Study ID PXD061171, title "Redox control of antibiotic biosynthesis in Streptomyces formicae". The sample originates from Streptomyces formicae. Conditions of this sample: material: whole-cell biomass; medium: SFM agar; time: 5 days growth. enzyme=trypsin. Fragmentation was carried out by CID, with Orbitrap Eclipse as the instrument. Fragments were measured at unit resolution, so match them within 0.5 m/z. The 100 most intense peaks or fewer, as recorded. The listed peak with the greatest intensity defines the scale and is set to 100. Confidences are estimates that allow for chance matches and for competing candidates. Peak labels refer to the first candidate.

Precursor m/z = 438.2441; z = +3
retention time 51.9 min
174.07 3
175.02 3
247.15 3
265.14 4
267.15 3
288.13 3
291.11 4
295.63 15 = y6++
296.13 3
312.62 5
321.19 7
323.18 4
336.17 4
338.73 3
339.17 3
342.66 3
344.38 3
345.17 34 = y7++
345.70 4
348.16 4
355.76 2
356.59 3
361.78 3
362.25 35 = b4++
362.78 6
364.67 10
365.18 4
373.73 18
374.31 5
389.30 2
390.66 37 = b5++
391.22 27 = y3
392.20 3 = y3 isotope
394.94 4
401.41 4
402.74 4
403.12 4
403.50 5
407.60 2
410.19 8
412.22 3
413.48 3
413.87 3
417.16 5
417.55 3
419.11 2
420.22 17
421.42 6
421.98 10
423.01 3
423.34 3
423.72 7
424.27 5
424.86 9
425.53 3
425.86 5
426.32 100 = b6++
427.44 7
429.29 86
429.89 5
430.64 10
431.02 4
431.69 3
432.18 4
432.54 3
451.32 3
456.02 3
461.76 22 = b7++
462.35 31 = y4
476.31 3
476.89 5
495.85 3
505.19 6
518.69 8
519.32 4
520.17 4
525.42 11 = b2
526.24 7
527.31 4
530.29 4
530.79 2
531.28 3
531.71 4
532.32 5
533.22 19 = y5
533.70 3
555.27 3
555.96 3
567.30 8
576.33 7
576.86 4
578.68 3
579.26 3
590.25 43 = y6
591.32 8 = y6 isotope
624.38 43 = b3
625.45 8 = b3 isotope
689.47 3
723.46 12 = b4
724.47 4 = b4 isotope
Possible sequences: {"(+304.21)-YGVVGAASER": "high, 99%"}
Mods: a TMTpro tag on the N-terminus | Molecular formula: C51[13C]7H94N14[15N]2O18 | Error: -0.2 ppm | Share of listed intensity explained: 49% | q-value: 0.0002 | Protein: Phosphatase (KY5_4167, A0A291QCK8) | Species: Streptomyces formicae | Neutral mass: 1311.710 Da | Order not shown by the fragments: Y1-G2, S8-R10